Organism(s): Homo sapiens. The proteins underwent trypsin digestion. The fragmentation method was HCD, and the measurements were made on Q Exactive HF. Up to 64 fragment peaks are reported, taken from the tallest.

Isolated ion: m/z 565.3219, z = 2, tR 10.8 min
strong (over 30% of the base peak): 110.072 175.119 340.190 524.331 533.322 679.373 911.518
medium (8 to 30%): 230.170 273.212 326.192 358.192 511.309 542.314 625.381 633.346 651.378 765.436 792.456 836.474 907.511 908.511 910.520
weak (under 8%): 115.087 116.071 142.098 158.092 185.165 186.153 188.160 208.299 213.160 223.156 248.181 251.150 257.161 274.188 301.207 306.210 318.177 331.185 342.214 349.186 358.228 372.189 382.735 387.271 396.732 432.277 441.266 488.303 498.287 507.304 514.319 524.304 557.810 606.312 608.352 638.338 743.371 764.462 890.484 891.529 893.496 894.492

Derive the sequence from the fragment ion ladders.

Precursor record: m/z 565.3219 | charge 2+ | neutral mass 1128.629 Da.

Take water plus a proton (19.018) as the start and read the y series from the C-terminus:
y1 175.119: +156.101 = R
y2 274.188: +99.069 = V
y3 387.271: +113.083 = L/I
y4 524.331: +137.060 = H
y5 625.381: +101.050 = T
From the last y ion up to MH+: 504.26 = a mass that would fit M(+15.99) + Q, after taking off the terminal +229.16

The b ladder begins at 1.007 (a proton) and is read from the N-terminus:
b1 301.207: +300.200 = A with the terminal +229.16
b2 358.228: +57.021 = G
b4 606.312: +248.084 = a mass that would fit M(+15.99) + T
b5 743.371: +137.059 = H
Last b ion to MH+ minus water: 368.25 = a gap that this step does not resolve

Between the cleavages of b 358.228 and y 625.381, by the precursor mass: 147.03 = M(+15.99)

The matched peptide reads (+229.16)-AGM(+15.99)THIVR and has a calculated mass of 1128.628 Da. Caveat: nothing in these steps tells L from I.

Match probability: 0.99
Fragment ions: prec-64(2+) (533.32), y1 (175.12), y4 (524.33), b5-64 (679.37), H immonium (110.07), tag ion (230.17), b4-64 (542.31), y7-64 (765.44), a1 (273.21), b6-64 (792.46), y5 (625.38), y1-17 (158.09), y2 (274.19), b1 (301.21), y5-17 (608.35), y2-17 (257.16), b3-64 (441.27), b5(2+) (372.19), b2 (358.23), b7-64 (891.53), y4-17 (507.30), b5 (743.37), b4 (606.31), y3 (387.27)